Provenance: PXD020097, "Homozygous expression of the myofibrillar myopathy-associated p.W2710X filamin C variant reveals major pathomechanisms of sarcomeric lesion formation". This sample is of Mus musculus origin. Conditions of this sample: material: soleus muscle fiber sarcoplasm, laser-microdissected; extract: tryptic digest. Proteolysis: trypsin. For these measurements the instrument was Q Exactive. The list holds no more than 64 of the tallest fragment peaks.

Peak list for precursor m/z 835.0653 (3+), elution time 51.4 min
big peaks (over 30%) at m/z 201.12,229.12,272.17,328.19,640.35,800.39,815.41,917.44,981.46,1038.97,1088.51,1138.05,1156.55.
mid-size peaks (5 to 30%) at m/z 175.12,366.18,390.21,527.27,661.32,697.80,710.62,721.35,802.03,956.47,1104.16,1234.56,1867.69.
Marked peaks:
| m/z | ion |
|---|---|
| 175.12 | y_1 +R |
| 390.21 | y_3 +NT |
| 527.27 | y_4 +H |
| 640.35 | y_5 +L |
| 800.39 | y_6 +C(cam) |
| 1156.55 | y_9 +EAK(fo) |
| 981.46 | y_15^2+ |
| 1038.97 | y_16^2+ +D |
| 1088.51 | y_17^2+ +V |
| 1138.05 | y_18^2+ +V |
| 229.12 | b_2 +VE |
| 328.19 | b_3 +V |
| 956.47 | b_8 |
| 1234.56 | b_10 +YD |
| 201.12 | a_2 |
Likeliest peptide: VEVVDEERYDIEAK(fo)C(cam)LHNTR, probability 0.90
Modifications: formylation on K14 and carbamidomethylation on C15
Calculated monoisotopic mass: 2502.1809 Da
Explained intensity: 74%
Cleavages seen: 12 of 19
Protein match: Troponin I, slow skeletal muscle (Tnni1, Q9WUZ5)
Protein's organism: Mus musculus
Observed mass: 2502.174 Da